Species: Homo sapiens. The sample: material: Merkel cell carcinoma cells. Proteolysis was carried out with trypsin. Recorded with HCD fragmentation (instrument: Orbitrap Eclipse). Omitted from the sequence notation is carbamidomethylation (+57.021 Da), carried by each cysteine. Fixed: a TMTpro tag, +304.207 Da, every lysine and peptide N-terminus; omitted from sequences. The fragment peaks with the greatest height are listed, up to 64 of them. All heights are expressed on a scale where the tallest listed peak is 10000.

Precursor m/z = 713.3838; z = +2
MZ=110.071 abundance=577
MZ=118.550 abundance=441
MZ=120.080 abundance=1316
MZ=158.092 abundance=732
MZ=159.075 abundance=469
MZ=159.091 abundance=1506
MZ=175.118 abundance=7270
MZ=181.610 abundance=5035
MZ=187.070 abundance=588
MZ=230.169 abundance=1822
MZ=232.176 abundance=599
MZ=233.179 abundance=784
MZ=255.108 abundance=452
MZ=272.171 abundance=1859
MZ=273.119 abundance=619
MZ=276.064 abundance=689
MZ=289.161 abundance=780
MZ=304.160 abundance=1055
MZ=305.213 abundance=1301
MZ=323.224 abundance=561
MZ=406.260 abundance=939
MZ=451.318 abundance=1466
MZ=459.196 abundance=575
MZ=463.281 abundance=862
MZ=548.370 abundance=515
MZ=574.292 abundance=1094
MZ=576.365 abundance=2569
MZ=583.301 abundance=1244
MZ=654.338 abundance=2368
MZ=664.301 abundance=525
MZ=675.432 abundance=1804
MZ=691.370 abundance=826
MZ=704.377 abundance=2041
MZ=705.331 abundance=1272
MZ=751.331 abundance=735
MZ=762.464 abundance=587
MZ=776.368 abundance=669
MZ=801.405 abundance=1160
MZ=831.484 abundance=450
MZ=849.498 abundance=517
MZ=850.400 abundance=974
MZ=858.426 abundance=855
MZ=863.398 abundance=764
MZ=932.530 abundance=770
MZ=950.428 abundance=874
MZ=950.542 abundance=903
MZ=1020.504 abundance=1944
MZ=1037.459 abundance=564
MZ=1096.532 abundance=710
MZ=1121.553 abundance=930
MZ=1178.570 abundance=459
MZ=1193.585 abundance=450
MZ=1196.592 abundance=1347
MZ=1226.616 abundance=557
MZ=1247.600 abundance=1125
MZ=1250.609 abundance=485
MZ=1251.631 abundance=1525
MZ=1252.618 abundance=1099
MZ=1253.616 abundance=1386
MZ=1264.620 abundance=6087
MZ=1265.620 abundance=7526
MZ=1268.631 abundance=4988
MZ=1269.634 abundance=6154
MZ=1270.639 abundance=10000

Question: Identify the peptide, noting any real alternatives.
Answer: TGLVSSTWDR
Match probability: 0.99

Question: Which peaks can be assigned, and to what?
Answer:
175.118,y1
576.365,b3
704.377,precursor-H2O++
1020.504,y9
675.432,b4
159.091,immonium W
305.213,tag ion
850.400,y7
406.260,b1
950.542,b7
463.281,b2
932.530,b7-H2O
751.331,y6
158.092,y1-NH3
273.119,y2-NH3
762.464,b5
459.196,y3-NH3
664.301,y5
849.498,b6
548.370,a3
831.484,b6-H2O

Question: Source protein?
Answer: DCC-interacting protein 13-alpha (APPL1, Q9UKG1), residues 290 to 299.